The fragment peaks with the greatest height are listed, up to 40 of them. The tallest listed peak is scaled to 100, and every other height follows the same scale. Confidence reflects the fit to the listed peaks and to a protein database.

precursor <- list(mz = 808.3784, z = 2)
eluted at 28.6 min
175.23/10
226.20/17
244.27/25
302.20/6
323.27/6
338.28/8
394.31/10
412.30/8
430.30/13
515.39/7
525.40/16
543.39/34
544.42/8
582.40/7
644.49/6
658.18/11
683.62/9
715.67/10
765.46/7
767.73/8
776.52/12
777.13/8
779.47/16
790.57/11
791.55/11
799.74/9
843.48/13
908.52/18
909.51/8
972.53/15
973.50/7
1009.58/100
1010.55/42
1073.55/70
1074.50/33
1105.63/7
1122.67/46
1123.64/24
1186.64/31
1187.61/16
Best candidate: ADDKITENM[+15.9949]MLYR (more likely than not, 80%); else ADDKITENMM[+15.9949]LYR (less likely, 20%)
The peaks do not settle the modification site.
Neutral mass: 1614.742 Da
Peak annotations (best match):
| m/z | ion |
|---|---|
| 175.23 | y1 |
| 338.28 | y2 |
| 582.40 | y4 |
| 843.48 | y6 |
| 972.53 | y7 |
| 1073.55 | y8 |
| 1186.64 | y9 |
| 658.18 | y10++ |
| 715.67 | y11++ |
| 302.20 | b3 |
| 430.30 | b4 |
| 543.39 | b5 |
| 644.49 | b6 |
| 412.30 | b4-H2O |
| 525.40 | b5-H2O |
| 515.39 | a5 |
| 799.74 | parent-H2O++ |
| 544.42 | b5 isotope |
| 973.50 | y7 isotope |
| 1074.50 | y8 isotope |
| 1187.61 | y9 isotope |

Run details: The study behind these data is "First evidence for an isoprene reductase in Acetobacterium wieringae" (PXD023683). The sample: organism: enrichment culture (Acetobacterium wieringae and Comamonas sp.); material: cells; medium: H2/bicarbonate minimal medium; treatment: no isoprene; time: 10 days. The protein sample was treated with trypsin for digestion. Mass spectrometer: Orbitrap Fusion Lumos. Fragmentation method: HCD. Low-resolution MS/MS; allow 0.5 m/z on fragment masses.